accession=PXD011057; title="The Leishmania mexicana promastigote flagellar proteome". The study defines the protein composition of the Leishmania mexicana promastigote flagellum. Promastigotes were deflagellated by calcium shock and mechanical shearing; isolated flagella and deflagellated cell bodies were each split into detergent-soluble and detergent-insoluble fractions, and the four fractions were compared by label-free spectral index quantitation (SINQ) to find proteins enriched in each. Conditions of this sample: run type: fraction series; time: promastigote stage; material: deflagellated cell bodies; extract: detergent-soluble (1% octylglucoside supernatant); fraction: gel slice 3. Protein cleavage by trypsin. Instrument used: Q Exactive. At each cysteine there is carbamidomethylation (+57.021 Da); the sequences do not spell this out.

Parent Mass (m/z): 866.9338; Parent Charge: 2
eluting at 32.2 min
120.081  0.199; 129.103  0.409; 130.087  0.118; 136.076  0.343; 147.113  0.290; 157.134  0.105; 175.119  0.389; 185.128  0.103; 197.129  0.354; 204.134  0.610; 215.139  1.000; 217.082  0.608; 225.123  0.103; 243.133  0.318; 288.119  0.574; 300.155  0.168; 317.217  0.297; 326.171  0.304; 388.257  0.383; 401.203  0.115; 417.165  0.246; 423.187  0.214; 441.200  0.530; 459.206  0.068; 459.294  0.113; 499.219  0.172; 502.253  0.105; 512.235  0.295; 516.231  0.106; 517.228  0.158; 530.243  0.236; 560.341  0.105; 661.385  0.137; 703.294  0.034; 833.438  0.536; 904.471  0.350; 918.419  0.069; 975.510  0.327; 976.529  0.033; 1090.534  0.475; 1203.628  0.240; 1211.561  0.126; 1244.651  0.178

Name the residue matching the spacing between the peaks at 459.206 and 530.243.
The spacing comes out at 71.037. That corresponds to alanine (A), residue mass 71.037.

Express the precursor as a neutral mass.
Multiplying (m/z − 1.00728) by 2 gives a neutral mass of 1731.853 Da.

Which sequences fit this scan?
* EITDALDAAGN[+0.9840]TTAAIGK | firm

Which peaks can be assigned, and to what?
129.103 y1-H2O, 130.087 y1-NH3, 147.113 y1, 157.134 internal-AL-CO, 185.128 internal-AL, 204.134 y2, 215.139 a2, 217.082 internal-TD, 225.123 b2-H2O, 243.133 b2, 288.119 internal-TDA, 300.155 internal-DAL, 317.217 y3, 326.171 b3-H2O, 388.257 y4, 401.203 internal-ITDA, 441.200 b4-H2O, 459.206 b4, 459.294 y5, 502.253 a5, 512.235 b5-H2O, 530.243 b5, 560.341 y6, 661.385 y7, 833.438 y9, 904.471 y10, 975.510 y11, 1090.534 y12, 1203.628 y13

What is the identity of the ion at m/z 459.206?
That's b4 at m/z 459.206, in other words the first 4 residues (EITD), charge 1+.

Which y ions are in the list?
y1, y2, y3, y4, y5, y6, y7, y9, y10, y11, y12 and y13.

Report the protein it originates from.
H(+)-exporting diphosphatase (LMXM_30_1220, E9B1S0), residues 561 to 578.